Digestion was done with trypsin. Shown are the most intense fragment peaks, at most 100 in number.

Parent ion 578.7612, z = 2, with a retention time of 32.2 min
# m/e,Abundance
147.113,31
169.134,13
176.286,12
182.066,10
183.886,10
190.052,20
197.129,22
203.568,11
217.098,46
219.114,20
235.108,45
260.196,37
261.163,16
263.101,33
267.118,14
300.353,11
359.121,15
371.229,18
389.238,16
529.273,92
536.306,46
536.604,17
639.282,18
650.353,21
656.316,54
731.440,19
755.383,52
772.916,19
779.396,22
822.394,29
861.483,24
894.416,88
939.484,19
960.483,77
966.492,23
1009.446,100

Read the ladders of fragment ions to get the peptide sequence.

Given a precursor m/z of 578.7612 and a charge of 2+, the neutral mass equals 1155.508 Da.

y series (read from the C-terminus; start 19.018, water plus a proton):
y1 147.113: +128.095 = K
y2 260.196: +113.083 = L/I
y3 389.238: +129.042 = E
y4 536.306: +147.068 = F
y5 650.353: +114.047 = N
y6 779.396: +129.043 = E
y7 894.416: +115.020 = D
y8 1009.446: +115.030 = D
How far from the last y ion to MH+? 147.07 = F

Spectrum assigned to FDDENFELK (calc. 1155.508 Da). These steps cannot tell L from I.

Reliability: 99%
Explained peaks: y1 (147.113); a2 (235.108); y2 (260.196); b2 (263.101); internal DEN (359.121); y3-H2O (371.229); y3 (389.238); y4 (536.306); y5 (650.353); y6 (779.396); y7 (894.416); y8 (1009.446)